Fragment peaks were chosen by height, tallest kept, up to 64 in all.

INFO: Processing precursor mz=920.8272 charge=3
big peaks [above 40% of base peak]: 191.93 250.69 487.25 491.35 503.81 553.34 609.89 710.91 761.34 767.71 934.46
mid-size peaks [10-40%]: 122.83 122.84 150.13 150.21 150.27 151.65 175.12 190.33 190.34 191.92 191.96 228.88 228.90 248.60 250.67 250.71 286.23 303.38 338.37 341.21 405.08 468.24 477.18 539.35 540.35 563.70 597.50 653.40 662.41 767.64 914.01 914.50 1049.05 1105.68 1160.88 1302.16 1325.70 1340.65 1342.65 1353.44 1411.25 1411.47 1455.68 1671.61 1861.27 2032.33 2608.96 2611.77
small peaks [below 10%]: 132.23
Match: [+229.1629]-K[+229.1629]QYQVISDGSYVPFGTEIDR 90%
Modifications: a TMT 6/10/11-plex tag on the N-terminus and a TMT 6/10/11-plex tag on K1
Formula: C119[13C]8H196N28[15N]2O38
Calculated mass: 2759.4536 Da
Precursor mass error: +2.2 ppm
Share of listed intensity explained: 28%
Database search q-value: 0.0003
Order taken from the database: K1-Q4, G9-V12, P13-D19
Fragment matches: 175.12 y1, 503.81 b4 2+, 553.34 b5 2+, 609.89 b6 2+, 653.40 b7 2+, 710.91 b8 2+, 914.01 b12 2+, 934.46 y8, 1105.68 b5, 1340.65 y12, 1455.68 y13

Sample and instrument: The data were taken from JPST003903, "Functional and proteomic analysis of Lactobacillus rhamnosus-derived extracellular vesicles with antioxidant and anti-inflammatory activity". The analysed material came from Lacticaseibacillus rhamnosus. Sample conditions: strain: BS-Pro-8 (KCTC 15876BP); material: bacterial vesicles (extracellular vesicles and cell-derived vesicles, pooled); method: TMT 6-plex, nano-LC C18, Orbitrap Exploris 480; tmt channels: extracellular vesicles and cell-derived vesicles. Digestion was done with trypsin. Precursors were fragmented using HCD.